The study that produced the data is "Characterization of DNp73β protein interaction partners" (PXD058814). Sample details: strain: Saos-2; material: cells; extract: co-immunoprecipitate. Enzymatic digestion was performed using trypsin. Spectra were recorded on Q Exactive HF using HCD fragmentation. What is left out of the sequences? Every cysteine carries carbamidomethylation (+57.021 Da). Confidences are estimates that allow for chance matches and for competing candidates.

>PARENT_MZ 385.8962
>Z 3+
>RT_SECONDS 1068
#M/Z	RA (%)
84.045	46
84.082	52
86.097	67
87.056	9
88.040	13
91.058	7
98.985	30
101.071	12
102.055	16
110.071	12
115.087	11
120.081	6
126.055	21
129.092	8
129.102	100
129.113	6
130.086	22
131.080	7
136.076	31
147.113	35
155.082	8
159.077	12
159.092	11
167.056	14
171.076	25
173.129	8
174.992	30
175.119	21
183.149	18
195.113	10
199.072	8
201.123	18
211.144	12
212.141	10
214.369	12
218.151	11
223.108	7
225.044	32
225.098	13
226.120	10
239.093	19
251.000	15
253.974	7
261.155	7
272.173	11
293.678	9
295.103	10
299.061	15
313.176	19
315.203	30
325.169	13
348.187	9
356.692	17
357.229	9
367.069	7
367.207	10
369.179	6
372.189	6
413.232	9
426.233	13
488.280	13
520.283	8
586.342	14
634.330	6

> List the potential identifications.
  ISKLPEVQNK: 0.99

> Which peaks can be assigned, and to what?
ion	m/z
y1	147.113
y2	261.155
y2²⁺	131.080
y3²⁺	195.113
y4	488.280
b2	201.123
y1-H2O	129.102
y1-NH3	130.086
y3-NH3	372.189
a2	173.129
imm(E-H2O)	84.045
imm(K-NH3)	84.082
imm(L/I)	86.097
imm(N)	87.056
imm(Q)	101.071
imm(E)	102.055